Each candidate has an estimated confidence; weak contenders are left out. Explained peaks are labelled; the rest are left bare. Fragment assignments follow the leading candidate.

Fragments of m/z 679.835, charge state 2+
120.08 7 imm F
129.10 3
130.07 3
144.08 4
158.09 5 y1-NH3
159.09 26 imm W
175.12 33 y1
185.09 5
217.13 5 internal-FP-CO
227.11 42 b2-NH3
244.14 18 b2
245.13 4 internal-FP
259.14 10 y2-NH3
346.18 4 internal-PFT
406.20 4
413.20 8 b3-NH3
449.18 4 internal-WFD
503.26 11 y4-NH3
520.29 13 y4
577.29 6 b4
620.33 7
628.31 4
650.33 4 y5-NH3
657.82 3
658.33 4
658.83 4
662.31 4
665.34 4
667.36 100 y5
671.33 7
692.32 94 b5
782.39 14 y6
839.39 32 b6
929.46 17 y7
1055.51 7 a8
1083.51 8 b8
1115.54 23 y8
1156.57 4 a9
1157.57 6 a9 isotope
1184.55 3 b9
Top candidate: SRWFDFPFTR
How sure: 99%
PTMs: none | Matched intensity: 90% | Bonds covered: 7 of 9 | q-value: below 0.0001 | Residues whose order the peaks leave open: S1-R2, P7-F8

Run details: Protein cleavage by trypsin. Spectra were recorded on Orbitrap Exploris 480 using HCD fragmentation.